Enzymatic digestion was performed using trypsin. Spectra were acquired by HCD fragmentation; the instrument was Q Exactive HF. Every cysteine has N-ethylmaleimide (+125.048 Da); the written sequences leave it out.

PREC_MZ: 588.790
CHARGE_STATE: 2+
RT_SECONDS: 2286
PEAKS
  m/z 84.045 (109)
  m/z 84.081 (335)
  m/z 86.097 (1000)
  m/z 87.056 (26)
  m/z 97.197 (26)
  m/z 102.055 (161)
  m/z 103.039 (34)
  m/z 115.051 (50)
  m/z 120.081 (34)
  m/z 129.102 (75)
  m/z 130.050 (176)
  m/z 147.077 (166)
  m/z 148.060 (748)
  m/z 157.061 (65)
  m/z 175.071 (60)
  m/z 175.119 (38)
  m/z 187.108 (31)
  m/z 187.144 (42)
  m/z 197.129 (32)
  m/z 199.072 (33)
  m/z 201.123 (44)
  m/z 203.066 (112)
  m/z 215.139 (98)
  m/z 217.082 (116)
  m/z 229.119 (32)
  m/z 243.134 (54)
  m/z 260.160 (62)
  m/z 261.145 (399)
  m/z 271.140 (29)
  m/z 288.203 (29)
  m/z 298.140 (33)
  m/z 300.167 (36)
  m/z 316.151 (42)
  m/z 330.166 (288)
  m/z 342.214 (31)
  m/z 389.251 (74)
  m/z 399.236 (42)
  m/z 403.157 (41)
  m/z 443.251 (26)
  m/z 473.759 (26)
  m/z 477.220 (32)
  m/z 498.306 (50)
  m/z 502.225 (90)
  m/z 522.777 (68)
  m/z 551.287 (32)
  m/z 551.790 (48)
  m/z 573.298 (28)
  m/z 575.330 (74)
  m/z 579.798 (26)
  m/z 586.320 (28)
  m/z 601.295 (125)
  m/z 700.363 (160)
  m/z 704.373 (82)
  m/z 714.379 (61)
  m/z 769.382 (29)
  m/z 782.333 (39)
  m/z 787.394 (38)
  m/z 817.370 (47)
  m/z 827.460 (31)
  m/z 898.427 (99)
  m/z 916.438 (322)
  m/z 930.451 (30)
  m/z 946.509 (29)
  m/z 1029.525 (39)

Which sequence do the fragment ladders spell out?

The precursor ion at m/z 588.790 carries charge 2+, so its neutral mass is 1175.565 Da.

y ladder from the C-terminus, baseline water + proton = 19.018:
y1 148.060: +129.042 = E
y2 261.145: +113.085 = L/I
y4 477.220: +216.075 = a gap, perhaps D + T, or E + S
The gap from the last y ion to the whole peptide (MH+) is 699.35, which corresponds to unidentified residues

b-ion series, N-terminus onward, starting at 1.007 (a proton):
b2 203.066: +202.059 = a gap, perhaps A + M, or D + S
b4 502.225: +299.159 = a gap, perhaps L/I + W
b5 601.295: +99.070 = V
b6 700.363: +99.068 = V
b7 787.394: +87.031 = S
b8 916.438: +129.044 = E
b9 1029.525: +113.087 = L/I
Last b -> MH+ - H2O (whole peptide): 129.04 = E

Together the steps give <gap 202.059><gap 299.159>VVSELE, with each open stretch written as its mass. Each L may be isoleucine.

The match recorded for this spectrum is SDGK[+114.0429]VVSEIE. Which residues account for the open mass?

202.059 Da is SD, whose residues add up to 202.059.
299.159 Da is GK[+114.0429], whose residues add up to 299.159.
Calculated mass 1175.567 Da; observed 1175.565 Da.

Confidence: 0.99
Fragment ions:
86.097  L/I immonium
148.060  y1
261.145  y2
916.438  b8
330.166  int. SEI
130.050  y1-H2O
102.055  E immonium
700.363  b6
601.295  b5
217.082  int. SE
203.066  b2
84.045  E-H2O immonium
898.427  b8-H2O
502.225  b4
175.071  a2
243.134  y2-H2O
498.306  int. GK[+114.0429]VV
399.236  int. GK[+114.0429]V
316.151  int. VSE
1029.525  b9
787.394  b7
300.167  int. GK[+114.0429]
199.072  int. SE-H2O
298.140  int. VSE-H2O
477.220  y4
187.108  int. VS
342.214  int. K[+114.0429]V
769.382  b7-H2O
573.298  a5